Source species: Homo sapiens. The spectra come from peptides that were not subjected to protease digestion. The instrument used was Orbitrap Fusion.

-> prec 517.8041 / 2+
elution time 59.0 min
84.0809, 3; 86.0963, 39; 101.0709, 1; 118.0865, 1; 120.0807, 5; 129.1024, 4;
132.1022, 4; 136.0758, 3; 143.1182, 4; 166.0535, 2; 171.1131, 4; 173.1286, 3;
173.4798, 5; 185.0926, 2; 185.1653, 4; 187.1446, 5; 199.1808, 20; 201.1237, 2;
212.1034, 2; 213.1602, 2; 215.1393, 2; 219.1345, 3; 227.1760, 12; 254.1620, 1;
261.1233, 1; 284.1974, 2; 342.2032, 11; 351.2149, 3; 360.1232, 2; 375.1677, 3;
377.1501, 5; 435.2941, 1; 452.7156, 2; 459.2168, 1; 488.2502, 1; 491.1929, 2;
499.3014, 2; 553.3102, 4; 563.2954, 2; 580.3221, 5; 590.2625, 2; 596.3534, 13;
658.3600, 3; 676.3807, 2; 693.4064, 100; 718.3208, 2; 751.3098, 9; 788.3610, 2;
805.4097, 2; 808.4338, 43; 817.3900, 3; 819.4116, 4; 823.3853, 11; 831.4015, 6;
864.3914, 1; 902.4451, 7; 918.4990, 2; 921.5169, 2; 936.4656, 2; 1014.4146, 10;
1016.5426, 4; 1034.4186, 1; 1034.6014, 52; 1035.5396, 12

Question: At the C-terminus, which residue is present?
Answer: That is leucine or isoleucine (L/I).

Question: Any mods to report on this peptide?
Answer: No reportable modification.

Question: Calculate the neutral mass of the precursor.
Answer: (m/z − 1.00728) × 2 = 1033.594 Da.

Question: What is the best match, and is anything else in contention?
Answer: LLDPPRPNL (confidence 0.99)

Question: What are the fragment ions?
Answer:
86.0963 imm L/I
132.1022 y1
199.1808 a2
212.1034 internal PN
227.1760 b2
254.1620 internal PR
342.2032 b3
351.2149 internal PPR
499.3014 y4
596.3534 y5
676.3807 y6-NH3
693.4064 y6
808.4338 y7
921.5169 y8
1034.6014 prec

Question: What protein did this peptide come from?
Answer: Zinc finger protein 473 (ZNF473, Q8WTR7), residues 44 to 52.